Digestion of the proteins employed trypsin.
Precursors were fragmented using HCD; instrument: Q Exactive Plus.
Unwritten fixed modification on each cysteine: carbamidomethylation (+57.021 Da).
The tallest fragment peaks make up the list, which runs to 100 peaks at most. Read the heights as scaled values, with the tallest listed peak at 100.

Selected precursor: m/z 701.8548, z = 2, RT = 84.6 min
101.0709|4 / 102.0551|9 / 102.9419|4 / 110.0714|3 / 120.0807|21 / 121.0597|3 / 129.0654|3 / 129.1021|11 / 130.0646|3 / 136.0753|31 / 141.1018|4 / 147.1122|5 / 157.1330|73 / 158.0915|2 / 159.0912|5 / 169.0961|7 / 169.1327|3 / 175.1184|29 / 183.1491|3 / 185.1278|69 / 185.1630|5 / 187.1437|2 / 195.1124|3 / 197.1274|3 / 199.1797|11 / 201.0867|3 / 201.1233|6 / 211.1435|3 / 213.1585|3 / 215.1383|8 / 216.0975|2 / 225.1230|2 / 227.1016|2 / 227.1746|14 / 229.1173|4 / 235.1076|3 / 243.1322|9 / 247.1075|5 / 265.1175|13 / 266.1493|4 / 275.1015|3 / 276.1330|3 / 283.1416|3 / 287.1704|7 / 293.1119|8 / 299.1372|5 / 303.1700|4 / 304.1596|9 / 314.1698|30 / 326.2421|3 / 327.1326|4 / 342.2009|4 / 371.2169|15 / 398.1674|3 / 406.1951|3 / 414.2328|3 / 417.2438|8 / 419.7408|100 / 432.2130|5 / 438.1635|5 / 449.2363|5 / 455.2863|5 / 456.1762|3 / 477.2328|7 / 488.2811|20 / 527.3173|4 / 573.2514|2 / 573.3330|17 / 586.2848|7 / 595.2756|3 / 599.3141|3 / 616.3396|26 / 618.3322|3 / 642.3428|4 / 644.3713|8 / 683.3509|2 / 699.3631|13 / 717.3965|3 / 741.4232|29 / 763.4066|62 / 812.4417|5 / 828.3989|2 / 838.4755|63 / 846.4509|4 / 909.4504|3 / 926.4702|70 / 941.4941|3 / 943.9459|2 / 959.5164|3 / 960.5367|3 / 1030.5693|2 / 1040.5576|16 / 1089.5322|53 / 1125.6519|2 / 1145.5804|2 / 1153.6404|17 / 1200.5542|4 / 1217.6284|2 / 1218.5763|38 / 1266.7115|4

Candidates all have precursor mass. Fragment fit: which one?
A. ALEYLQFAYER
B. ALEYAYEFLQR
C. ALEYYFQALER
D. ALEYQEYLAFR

C

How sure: 99%
Assignments: 175.1184 y1 +R; 304.1596 y2 +E; 417.2438 y3 +L; 488.2811 y4 +A; 616.3396 y5 +Q; 763.4066 y6 +F; 926.4702 y7 +Y; 1089.5322 y8 +Y; 1218.5763 y9 +E; 185.1278 b2 +AL; 314.1698 b3 +E; 477.2328 b4 +Y; 158.0915 y1-NH3; 599.3141 y5-NH3; 909.4504 y7-NH3; 1200.5542 y9-H2O; 157.1330 a2; 449.2363 a4; 215.1383 int LE-CO; 225.1230 int LE-H2O; 243.1322 int LE; 265.1175 int EY-CO; 275.1015 int EY-H2O; 276.1330 int FQ; 293.1119 int EY; 299.1372 int YY-CO; 327.1326 int YY; 406.1951 int LEY; 438.1635 int EYY-H2O; 456.1762 int EYY; 101.0709 imm(Q); 102.0551 imm(E); 120.0807 imm(F); 136.0753 imm(Y)
Probably mixed in: ILVELGDKGDLIPPAPSLTR, charge 3, m/z 702.07; its peaks: 227.1746 b2; 326.2421 b3; 455.2863 b4; 573.3330 y5; 644.3713 y6; 741.4232 y7; 838.4755 y8; 1040.5576 b10; 1153.6404 b11